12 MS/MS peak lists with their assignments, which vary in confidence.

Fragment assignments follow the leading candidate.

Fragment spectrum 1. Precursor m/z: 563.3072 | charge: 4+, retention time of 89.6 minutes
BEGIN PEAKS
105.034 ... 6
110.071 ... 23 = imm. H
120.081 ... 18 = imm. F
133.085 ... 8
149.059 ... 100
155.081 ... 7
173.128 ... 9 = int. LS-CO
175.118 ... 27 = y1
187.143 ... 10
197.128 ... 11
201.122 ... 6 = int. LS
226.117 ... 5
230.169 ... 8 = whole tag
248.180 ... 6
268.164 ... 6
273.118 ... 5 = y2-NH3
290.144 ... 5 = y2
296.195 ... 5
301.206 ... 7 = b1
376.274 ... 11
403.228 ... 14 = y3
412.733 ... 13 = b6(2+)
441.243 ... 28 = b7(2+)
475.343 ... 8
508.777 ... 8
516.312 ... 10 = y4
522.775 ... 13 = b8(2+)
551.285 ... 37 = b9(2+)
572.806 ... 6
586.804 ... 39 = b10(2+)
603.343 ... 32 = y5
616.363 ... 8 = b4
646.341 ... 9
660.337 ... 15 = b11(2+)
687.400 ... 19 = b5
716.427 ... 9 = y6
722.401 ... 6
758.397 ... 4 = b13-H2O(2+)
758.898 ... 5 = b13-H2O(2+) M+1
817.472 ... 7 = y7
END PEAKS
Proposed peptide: [+229.1629]-APFAAHGYGAFLTLSILDR picked at isotope +1
Match probability: 99%
Modifications: a TMT 6/10/11-plex tag on the N-terminus
Bonds covered: 16 of 18
Species: Mus musculus
Neutral mass: 2249.200 Da (M+1 peak)

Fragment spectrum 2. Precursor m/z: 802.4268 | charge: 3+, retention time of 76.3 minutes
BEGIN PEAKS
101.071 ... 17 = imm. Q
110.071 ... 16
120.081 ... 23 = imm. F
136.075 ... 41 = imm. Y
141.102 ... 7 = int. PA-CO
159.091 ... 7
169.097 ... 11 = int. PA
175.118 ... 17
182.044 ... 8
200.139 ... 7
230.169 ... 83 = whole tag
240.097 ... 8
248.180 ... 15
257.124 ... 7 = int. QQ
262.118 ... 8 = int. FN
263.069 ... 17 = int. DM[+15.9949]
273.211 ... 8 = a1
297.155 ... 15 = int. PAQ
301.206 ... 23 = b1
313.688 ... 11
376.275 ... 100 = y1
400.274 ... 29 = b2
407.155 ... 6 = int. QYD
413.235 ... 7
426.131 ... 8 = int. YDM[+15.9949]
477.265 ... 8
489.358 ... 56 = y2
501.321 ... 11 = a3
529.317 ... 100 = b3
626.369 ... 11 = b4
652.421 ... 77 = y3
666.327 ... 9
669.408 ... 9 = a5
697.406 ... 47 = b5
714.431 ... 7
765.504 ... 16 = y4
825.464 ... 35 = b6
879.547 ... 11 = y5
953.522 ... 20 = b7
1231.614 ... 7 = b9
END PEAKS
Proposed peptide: [+229.1629]-AVEPAQQYDM[+15.9949]FNIYIK[+229.1629] picked at isotope +1
Match probability: 99%
Modifications: a TMT 6/10/11-plex tag on the N-terminus, oxidation on M10 and a TMT 6/10/11-plex tag on K16
Bonds covered: 13 of 15
Species: Mus musculus
Neutral mass: 2404.259 Da (M+1 peak)

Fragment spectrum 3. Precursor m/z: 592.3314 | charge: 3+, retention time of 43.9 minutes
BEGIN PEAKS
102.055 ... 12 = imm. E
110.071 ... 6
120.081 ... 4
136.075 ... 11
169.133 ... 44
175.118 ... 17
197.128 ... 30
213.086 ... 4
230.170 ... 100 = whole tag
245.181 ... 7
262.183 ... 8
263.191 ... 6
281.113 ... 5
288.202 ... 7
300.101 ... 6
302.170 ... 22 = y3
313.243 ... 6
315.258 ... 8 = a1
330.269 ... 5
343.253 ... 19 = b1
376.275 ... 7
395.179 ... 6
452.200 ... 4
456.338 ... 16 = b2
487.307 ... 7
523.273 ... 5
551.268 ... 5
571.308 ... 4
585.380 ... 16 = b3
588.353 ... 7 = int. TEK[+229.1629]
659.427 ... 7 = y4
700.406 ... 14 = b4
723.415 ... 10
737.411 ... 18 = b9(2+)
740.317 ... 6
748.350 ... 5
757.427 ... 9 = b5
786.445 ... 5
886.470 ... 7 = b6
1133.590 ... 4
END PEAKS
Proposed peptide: [+229.1629]-IIEN[+0.9840]GETEK[+229.1629]PVS
Match probability: 99%
Modifications: a TMT 6/10/11-plex tag on the N-terminus, deamidation on N4 and a TMT 6/10/11-plex tag on K9
Bonds covered: 8 of 11
Species: Mus musculus
Neutral mass: 1773.972 Da

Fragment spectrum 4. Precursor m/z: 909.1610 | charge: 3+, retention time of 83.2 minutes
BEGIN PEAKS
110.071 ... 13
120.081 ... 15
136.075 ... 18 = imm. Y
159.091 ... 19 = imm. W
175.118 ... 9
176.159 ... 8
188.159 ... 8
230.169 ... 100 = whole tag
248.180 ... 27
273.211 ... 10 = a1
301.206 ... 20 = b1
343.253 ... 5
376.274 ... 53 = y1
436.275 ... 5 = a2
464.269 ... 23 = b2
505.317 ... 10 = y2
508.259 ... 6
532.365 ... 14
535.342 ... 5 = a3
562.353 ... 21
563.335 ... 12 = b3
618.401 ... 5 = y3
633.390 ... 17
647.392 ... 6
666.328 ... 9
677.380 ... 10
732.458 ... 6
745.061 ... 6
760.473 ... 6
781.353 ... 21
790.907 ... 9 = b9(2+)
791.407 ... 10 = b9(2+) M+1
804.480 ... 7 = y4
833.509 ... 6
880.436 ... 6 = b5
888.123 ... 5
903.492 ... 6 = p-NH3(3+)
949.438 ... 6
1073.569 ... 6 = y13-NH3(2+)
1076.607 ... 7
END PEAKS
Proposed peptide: [+229.1629]-AYVW[+15.9949]DNNK[+229.1629]DLVEWLEK[+229.1629]
Match probability: 75%
Could also be: none of these [25%]
Neutral mass: 2724.461 Da

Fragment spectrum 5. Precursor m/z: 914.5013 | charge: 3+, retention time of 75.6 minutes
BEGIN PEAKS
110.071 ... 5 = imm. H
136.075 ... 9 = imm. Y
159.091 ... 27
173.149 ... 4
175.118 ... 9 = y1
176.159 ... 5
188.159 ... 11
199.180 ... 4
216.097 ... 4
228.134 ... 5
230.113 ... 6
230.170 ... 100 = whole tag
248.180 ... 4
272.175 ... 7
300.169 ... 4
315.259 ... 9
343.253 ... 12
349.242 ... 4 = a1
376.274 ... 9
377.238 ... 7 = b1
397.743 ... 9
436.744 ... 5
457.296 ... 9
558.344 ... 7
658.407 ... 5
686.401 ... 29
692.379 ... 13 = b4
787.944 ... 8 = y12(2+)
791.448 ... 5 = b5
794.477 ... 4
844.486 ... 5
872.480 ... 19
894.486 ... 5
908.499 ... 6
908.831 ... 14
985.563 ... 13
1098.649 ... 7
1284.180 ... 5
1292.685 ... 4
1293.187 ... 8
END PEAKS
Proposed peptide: [+229.1629]-FLSDVYPDGFK[+229.1629]GHTLTLSER picked at isotope +1
Match probability: 75%
Could also be: none of these [25%]
Neutral mass: 2740.482 Da (M+1 peak)

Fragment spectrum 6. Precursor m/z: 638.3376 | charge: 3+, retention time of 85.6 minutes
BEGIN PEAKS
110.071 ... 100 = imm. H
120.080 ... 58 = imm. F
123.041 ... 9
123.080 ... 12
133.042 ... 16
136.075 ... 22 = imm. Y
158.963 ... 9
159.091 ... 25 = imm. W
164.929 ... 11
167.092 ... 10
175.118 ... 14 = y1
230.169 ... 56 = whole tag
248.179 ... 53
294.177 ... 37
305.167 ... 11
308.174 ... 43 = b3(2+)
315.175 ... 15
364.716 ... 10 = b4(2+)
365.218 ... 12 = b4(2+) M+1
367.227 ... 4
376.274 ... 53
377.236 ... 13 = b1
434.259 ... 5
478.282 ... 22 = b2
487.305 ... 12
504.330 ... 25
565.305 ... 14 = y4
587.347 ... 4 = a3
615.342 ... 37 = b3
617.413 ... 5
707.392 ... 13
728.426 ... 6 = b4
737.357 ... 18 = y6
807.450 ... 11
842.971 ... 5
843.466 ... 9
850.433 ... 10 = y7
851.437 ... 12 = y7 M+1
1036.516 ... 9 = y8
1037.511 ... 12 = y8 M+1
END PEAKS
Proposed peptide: [+229.1629]-FTHLFWLGDLNYR picked at isotope +2
Match probability: 99%
Modifications: a TMT 6/10/11-plex tag on the N-terminus
Bonds covered: 9 of 12
Species: Mus musculus
Neutral mass: 1911.991 Da (M+2 peak)

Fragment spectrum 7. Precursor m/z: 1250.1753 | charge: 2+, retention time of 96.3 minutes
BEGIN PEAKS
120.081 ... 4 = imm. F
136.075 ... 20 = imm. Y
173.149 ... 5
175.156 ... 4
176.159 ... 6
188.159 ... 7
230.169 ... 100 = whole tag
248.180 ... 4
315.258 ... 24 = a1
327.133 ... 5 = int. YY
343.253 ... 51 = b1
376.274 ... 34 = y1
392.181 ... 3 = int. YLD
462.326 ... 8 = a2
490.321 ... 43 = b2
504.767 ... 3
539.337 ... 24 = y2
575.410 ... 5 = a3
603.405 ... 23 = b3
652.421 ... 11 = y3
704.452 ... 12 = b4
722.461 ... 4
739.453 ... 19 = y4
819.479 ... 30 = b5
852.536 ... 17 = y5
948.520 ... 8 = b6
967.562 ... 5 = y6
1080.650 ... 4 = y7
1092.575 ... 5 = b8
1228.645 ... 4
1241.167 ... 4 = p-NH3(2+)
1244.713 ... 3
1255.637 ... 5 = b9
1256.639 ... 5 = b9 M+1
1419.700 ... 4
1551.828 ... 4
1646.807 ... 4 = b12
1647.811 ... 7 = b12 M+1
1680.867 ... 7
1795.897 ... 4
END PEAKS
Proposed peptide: [+229.1629]-LFLTN[+0.9840]ESGYYLDISLYK[+229.1629] picked at isotope +1
Match probability: 90%
Modifications: a TMT 6/10/11-plex tag on the N-terminus, deamidation on N5 and a TMT 6/10/11-plex tag on K17
Bonds covered: 15 of 16
Species: Mus musculus
Neutral mass: 2498.336 Da (M+1 peak)

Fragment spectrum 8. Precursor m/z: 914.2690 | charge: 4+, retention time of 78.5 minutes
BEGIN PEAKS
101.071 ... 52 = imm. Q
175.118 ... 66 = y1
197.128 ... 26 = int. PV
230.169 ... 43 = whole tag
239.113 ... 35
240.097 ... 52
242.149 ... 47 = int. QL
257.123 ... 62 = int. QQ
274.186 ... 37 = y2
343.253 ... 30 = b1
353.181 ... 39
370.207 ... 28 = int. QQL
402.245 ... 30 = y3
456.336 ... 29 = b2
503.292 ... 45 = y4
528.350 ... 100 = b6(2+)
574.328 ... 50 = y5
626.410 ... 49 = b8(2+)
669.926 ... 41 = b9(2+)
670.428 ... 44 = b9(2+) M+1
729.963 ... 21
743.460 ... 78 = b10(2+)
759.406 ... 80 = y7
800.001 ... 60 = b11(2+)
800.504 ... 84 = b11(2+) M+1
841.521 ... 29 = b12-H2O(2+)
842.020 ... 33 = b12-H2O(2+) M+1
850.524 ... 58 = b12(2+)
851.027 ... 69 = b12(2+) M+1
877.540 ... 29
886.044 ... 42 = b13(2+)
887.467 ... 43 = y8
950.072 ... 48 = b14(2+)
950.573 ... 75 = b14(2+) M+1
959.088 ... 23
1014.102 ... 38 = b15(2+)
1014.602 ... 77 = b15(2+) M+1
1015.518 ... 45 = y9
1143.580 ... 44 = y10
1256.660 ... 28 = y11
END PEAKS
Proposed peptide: [+229.1629]-LIAGNK[+229.1629]PVSFLTAQQLQQLQQQGQATQVR picked at isotope +2
Match probability: 85%
Could also be: none of these [15%]
Modifications: a TMT 6/10/11-plex tag on the N-terminus and a TMT 6/10/11-plex tag on K6
Bonds covered: 21 of 28
Species: Mus musculus
Neutral mass: 3653.047 Da (M+2 peak)

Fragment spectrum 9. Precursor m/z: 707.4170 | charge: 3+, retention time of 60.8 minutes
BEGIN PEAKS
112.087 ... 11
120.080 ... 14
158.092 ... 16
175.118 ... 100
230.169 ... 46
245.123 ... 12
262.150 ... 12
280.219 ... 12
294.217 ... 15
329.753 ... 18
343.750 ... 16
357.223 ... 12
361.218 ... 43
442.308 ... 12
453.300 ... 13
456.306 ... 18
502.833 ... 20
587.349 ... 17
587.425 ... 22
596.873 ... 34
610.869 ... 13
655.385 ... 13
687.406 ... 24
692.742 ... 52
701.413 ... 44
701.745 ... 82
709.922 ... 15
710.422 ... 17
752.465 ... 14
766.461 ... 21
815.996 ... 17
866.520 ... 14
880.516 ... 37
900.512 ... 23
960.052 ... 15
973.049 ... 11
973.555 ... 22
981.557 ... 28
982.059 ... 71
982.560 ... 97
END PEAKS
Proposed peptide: no peptide assigned
Neutral mass: 2119.229 Da

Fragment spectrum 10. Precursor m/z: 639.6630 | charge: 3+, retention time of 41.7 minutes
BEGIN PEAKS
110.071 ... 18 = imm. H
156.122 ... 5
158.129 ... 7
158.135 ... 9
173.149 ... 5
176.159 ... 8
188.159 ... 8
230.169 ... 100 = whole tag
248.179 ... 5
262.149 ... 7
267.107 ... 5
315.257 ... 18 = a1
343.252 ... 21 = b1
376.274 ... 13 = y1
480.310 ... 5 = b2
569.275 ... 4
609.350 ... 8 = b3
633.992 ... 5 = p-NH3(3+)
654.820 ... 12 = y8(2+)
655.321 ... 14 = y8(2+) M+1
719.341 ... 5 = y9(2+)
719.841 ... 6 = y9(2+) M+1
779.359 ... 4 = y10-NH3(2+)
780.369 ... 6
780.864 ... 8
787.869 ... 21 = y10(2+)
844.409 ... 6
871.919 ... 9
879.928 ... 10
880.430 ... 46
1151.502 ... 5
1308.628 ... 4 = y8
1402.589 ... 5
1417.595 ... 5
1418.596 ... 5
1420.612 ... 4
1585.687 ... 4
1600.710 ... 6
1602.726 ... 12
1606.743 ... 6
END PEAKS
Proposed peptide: [+229.1629]-LHEYNTQFQEK[+229.1629] + a sodium ion in place of a proton (+21.982 Da) (site open)
Match probability: 30%
Could also be: none of these [70%]
Neutral mass: 1915.967 Da

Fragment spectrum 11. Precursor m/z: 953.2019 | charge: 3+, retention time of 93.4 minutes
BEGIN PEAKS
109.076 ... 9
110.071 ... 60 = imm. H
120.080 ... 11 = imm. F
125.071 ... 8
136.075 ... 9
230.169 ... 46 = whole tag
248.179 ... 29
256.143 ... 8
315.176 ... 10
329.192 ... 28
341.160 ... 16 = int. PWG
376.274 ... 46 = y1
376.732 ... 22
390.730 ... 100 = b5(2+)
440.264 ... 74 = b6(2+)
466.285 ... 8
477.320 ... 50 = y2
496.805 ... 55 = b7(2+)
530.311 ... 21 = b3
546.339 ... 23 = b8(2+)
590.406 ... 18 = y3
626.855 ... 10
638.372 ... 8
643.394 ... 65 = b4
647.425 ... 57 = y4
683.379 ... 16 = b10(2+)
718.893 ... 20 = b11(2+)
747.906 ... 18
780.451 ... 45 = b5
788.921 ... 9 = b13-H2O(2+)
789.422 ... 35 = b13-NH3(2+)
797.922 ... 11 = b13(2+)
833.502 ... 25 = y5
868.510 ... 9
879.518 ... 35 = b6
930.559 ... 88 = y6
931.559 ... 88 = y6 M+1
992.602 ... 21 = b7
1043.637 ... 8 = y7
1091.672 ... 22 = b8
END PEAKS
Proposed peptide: [+229.1629]-NVSLHVLVC[+57.0215]NAGTFALPWGLTK[+229.1629] picked at isotope +2
Match probability: 99%
Modifications: a TMT 6/10/11-plex tag on the N-terminus, carbamidomethylation on C9 and a TMT 6/10/11-plex tag on K22
Bonds covered: 16 of 21
Species: Mus musculus
Neutral mass: 2856.584 Da (M+2 peak)

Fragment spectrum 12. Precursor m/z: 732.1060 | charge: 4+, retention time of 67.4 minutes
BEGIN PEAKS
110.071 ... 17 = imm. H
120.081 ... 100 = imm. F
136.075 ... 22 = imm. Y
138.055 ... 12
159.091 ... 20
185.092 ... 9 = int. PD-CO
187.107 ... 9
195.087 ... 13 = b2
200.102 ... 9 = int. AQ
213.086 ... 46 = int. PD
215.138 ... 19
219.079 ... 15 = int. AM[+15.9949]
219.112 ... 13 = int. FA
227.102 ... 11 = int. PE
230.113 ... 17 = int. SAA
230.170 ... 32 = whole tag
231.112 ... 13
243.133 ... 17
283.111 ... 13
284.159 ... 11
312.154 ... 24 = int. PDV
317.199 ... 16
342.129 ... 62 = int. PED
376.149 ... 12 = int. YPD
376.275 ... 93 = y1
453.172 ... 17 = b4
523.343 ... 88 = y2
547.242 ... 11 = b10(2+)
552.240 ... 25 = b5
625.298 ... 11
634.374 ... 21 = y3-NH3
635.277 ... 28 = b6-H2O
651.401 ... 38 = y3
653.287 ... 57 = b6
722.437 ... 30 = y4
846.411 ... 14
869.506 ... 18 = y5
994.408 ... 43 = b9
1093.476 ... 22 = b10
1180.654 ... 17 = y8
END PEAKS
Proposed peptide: HGEEVTPEDVLSAAM[+15.9949]YPDVFAQFK[+229.1629]
Match probability: 99%
Modifications: oxidation on M15 and a TMT 6/10/11-plex tag on K24
Bonds covered: 12 of 23
Neutral mass: 2924.395 Da

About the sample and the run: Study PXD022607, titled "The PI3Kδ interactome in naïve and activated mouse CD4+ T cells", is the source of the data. The origin of the sample is Mus musculus. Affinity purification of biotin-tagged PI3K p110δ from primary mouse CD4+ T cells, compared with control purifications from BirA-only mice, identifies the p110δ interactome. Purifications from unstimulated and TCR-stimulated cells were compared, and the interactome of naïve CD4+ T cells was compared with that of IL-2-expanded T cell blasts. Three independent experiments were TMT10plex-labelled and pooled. Sample details: material: CD4+ T cell blasts; extract: streptavidin affinity purification; mixed: p110δ-AviTag vs control pull-down, unstimulated vs TCR-stimulated. The digesting enzyme was trypsin. Peptides were fragmented with HCD and the spectra were recorded on Q Exactive Plus.